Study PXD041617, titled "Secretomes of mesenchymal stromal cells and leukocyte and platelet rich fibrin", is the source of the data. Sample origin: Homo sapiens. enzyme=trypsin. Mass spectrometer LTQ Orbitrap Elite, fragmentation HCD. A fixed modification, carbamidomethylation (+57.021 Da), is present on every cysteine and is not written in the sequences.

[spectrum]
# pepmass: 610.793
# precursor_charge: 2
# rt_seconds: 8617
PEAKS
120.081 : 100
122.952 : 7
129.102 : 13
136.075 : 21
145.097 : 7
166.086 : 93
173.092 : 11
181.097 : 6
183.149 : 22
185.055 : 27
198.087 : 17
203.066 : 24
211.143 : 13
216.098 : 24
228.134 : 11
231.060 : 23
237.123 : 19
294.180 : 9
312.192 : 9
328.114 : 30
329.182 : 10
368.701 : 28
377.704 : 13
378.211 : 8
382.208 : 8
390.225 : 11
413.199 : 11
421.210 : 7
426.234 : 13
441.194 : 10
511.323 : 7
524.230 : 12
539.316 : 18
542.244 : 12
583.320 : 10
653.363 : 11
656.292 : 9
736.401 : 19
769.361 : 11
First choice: DDPLTNLNTAF [0.99]
Intensity explained: 74%
Backbone bonds with an ion: 8 of 10
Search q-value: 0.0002
Source protein: Alpha-actinin-1 (ACTN1, P12814)
Position in protein: 199-209
Observed mass: 1219.571 Da
Termini: one end was not made by the enzyme
Marked peaks: y1 (166.086) | y2 (237.123) | b2 (231.060) | b3 (328.114) | b4 (441.194) | b5 (542.244) | b6 (656.292) | b7 (769.361) | b5-H2O (524.230) | a2 (203.066) | a4 (413.199) | internal-TA-CO (145.097) | internal-TA (173.092) | internal-PL-CO (183.149) | internal-TN-H2O (198.087) | internal-PL (211.143) | internal-TN (216.098) | internal-NL (228.134) | internal-PLT-H2O (294.180) | internal-PLT (312.192) | internal-LTN (329.182) | internal-PLTN (426.234) | internal-PLTNL (539.316) | internal-PLTNLN (653.363) | F immonium (120.081)